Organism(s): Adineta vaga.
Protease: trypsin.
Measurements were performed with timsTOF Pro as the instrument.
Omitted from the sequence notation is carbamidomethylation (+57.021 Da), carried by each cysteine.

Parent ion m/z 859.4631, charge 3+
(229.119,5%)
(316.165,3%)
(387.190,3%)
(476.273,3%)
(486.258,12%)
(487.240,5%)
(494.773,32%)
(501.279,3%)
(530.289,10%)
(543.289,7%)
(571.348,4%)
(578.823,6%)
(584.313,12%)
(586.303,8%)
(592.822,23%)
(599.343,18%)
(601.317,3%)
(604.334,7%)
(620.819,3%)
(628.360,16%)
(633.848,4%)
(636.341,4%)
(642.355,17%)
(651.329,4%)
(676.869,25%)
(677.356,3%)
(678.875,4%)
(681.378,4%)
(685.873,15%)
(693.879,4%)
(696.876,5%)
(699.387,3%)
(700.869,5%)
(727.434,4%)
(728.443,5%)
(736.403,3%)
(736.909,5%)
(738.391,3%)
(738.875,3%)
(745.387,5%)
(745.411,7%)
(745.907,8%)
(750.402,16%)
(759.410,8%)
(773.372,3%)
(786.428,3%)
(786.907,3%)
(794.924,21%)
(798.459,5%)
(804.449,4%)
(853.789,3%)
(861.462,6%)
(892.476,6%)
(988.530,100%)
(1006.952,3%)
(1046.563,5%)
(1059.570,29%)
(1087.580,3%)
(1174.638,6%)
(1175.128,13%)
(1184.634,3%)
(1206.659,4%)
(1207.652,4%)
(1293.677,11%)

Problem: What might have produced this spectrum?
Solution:
* VETGVLKPNM(+15.99)VVSFAPSSLQTEVK (0.99)

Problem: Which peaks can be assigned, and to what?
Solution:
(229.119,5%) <b_2>
(316.165,3%) <FAP internal>
(387.190,3%) <b_4>
(476.273,3%) <y_4>
(486.258,12%) <b_5>
(487.240,5%) <n/a>
(494.773,32%) <y_9 2+>
(501.279,3%) <n/a>
(530.289,10%) <y_10 2+>
(543.289,7%) <b_10 2+>
(571.348,4%) <a_6>
(578.823,6%) <n/a>
(584.313,12%) <b_11-NH3 2+>
(586.303,8%) <n/a>
(592.822,23%) <b_11 2+>
(599.343,18%) <b_6>
(601.317,3%) <n/a>
(604.334,7%) <y_5>
(620.819,3%) <n/a>
(628.360,16%) <n/a>
(633.848,4%) <b_12-NH3 2+>
(636.341,4%) <n/a>
(642.355,17%) <b_12 2+>
(651.329,4%) <n/a>
(676.869,25%) <b_13-H2O 2+>
(677.356,3%) <b_13-NH3 2+>
(678.875,4%) <n/a>
(681.378,4%) <n/a>
(685.873,15%) <b_13 2+>
(693.879,4%) <n/a>
(696.876,5%) <y_13 2+>
(699.387,3%) <n/a>
(700.869,5%) <n/a>
(727.434,4%) <b_7>
(728.443,5%) <n/a>
(736.403,3%) <n/a>
(736.909,5%) <n/a>
(738.391,3%) <n/a>
(738.875,3%) <n/a>
(745.387,5%) <n/a>
(745.411,7%) <n/a>
(745.907,8%) <n/a>
(750.402,16%) <b_14-H2O 2+>
(759.410,8%) <b_14 2+>
(773.372,3%) <n/a>
(786.428,3%) <y_7-H2O>
(786.907,3%) <n/a>
(794.924,21%) <b_15 2+>
(798.459,5%) <n/a>
(804.449,4%) <y_7>
(853.789,3%) <p-NH3 3+>
(861.462,6%) <n/a>
(892.476,6%) <n/a>
(988.530,100%) <y_9>
(1006.952,3%) <n/a>
(1046.563,5%) <n/a>
(1059.570,29%) <y_10>
(1087.580,3%) <n/a>
(1174.638,6%) <y_22 2+>
(1175.128,13%) <n/a>
(1184.634,3%) <b_11>
(1206.659,4%) <y_11>
(1207.652,4%) <y_11 iso1>
(1293.677,11%) <y_12>

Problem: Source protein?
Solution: Elongation factor 1-alpha (XAT740_LOCUS48104, A0A816B8C7, Adineta ricciae), residues 63 to 86.